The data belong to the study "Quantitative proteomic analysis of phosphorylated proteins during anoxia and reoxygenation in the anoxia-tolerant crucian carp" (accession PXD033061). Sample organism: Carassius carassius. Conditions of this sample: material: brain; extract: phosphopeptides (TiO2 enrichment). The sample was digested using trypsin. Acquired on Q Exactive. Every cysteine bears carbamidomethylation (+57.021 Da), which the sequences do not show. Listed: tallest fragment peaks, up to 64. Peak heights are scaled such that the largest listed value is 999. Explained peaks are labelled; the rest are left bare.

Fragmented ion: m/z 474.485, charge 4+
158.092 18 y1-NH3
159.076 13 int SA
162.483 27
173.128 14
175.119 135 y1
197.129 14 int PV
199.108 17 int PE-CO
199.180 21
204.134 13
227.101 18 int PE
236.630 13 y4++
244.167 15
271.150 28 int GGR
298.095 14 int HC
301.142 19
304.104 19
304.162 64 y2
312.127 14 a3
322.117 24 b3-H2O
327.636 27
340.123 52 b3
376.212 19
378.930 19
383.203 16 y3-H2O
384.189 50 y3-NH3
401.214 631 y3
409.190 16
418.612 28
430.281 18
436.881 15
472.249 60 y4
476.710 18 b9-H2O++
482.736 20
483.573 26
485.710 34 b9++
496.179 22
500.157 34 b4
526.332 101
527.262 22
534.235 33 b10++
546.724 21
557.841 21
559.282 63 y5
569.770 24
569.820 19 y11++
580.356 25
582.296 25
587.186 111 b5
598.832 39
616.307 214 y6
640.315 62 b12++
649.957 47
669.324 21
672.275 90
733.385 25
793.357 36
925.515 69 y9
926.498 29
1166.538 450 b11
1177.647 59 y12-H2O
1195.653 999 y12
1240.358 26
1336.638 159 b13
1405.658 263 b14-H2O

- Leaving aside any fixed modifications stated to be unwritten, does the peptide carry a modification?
  The answer is no.

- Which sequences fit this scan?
  DSHCSLGGRPVLGSAPER
Reliability: almost certain, 99%